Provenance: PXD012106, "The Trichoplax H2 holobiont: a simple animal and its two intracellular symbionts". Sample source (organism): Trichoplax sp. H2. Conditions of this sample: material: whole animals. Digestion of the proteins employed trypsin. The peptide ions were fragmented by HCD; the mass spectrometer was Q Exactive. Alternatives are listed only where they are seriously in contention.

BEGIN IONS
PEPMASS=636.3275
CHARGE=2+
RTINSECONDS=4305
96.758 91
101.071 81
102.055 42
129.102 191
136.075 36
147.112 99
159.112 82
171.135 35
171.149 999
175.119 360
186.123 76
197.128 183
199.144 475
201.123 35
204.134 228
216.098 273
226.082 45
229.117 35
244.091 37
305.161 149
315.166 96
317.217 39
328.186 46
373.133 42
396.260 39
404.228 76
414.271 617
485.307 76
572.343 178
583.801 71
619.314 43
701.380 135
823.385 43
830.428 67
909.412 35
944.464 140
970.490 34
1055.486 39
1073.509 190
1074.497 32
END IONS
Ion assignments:
147.112: y(1)
204.134: y(2)
317.217: y(3)
414.271: y(4)
485.307: y(5)
572.343: y(6)
701.380: y(7)
830.428: y(8)
944.464: y(9)
1073.509: y(10)
199.144: b(2)
328.186: b(3)
129.102: y(1)-18
186.123: y(2)-18
396.260: y(4)-18
171.149: a(2)
201.123: internal-VE-28
216.098: internal-EN-28
226.082: internal-EN-18
229.117: internal-VE
244.091: internal-EN
373.133: internal-ENE
102.055: imm(E)
Best candidate: VVENEESAPLGK (99%)
Mods: none
Formula: C54H90N14O21
Error: -0.0 ppm
Explained intensity: 73%
Cleavages seen: 10 of 11
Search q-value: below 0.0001
Protein match: t-SNARE coiled-coil homology domain-containing protein (TRIADDRAFT_62502, B3SDZ9)
Stretches of unproven order: none